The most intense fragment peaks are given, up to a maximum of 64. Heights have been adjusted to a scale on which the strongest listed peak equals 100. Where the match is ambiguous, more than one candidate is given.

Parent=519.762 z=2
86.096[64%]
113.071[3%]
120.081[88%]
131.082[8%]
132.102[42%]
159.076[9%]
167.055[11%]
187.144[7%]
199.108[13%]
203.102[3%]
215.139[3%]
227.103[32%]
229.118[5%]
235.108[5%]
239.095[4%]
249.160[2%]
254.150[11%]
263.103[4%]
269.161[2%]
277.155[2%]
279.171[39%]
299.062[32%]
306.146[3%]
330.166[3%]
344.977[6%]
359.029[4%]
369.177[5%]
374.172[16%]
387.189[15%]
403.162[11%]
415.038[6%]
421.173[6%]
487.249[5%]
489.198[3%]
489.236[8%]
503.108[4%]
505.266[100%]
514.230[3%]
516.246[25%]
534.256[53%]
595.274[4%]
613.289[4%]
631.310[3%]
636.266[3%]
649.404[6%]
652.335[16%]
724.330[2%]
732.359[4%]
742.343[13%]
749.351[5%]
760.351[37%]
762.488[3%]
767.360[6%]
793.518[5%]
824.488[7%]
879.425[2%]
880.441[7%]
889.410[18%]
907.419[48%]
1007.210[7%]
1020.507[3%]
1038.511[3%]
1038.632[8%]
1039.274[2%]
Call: GTIDFPEFL
Chance of being right: 99%
Modified residues: none
Chemical formula: C50H71N9O15
Matched intensity: 81%
Cleavages seen: 7 of 8
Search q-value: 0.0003
Protein match: Calmodulin-1 (CALM1, P0DP23)
Location: 62-70
Organism: Homo sapiens
Measured neutral mass: 1037.509 Da
Order not fixed by the main ion series: G1-T2
Fragment assignments: 132.102 y_1+, 279.171 y_2+, 505.266 y_4+, 652.335 y_5+, 767.360 y_6+, 880.441 y_7+, 159.076 b_2+, 387.189 b_4+, 534.256 b_5+, 631.310 b_6+, 760.351 b_7+, 907.419 b_8+, 749.351 y_6-H2O+, 254.150 b_3-H2O+, 369.177 b_4-H2O+, 516.246 b_5-H2O+, 742.343 b_7-H2O+, 889.410 b_8-H2O+, 131.082 a_2+, 732.359 a_7+, 879.425 a_8+, 1038.511 precursor+, 187.144 int. TI-CO, 199.108 int. PE-CO, 215.139 int. TI, 227.103 int. PE, 229.118 int. ID, 235.108 int. DF-CO, 263.103 int. DF, 330.166 int. TID, 374.172 int. FPE, 489.198 int. DFPE, 86.096 immonium L/I, 120.081 immonium F

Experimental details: In terms of species, the sample is from Homo sapiens. The sample: run type: fraction series; strain: SK-N-MC expressing HLA-A*02:01; material: cells; health: Ewing sarcoma; treatment: untreated; extract: HLA class I peptides (bb7.2 immunoprecipitation); fraction: 1. No protease was added before measurement. Acquisition was done on Orbitrap Fusion.